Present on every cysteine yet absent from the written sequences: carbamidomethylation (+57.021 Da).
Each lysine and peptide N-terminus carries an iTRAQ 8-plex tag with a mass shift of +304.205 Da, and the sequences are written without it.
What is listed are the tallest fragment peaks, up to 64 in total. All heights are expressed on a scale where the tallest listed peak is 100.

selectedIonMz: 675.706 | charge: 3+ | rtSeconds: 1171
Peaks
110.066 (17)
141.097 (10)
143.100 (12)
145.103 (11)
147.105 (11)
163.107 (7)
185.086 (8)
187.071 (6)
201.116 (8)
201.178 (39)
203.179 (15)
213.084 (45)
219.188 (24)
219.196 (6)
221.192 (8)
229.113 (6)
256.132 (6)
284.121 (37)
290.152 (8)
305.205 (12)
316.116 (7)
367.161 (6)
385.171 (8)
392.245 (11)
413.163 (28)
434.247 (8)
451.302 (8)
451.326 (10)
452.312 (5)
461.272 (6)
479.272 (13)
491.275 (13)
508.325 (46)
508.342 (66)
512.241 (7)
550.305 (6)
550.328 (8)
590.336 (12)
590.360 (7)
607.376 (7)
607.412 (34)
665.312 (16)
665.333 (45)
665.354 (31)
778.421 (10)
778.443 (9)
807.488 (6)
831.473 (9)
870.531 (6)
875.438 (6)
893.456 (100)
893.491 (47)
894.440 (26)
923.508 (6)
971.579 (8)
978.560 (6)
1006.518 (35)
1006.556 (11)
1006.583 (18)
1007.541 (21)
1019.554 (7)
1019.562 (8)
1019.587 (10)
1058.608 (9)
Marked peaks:
284.121: int(PDA)
392.245: b1
413.163: int(PDAE)
451.326: y1
461.272: b2-H2O
479.272: b2
508.342: y2
550.305: b3
607.412: y3
665.333: b4
778.421: b5
807.488: y5
875.438: b6-H2O
893.456: b6
1006.518: b7
1019.562: y7
Sequence: SSADIDLPDAEVGK
Assignment confidence: secure
Elemental formula: C73[13C]14H145N21[15N]2O31
Calculated monoisotopic mass: 2024.0887 Da
Neutral mass: 2024.096 Da

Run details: The material is from Arachis hypogaea. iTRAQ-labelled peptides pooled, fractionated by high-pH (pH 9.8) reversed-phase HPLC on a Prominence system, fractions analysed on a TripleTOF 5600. Experimental condition: run type: fraction series; material: shell; extract: high-pH reversed-phase peptide fraction; itraq channels: mixed treatment conditions. Proteolysis: trypsin. The data come from TripleTOF 5600.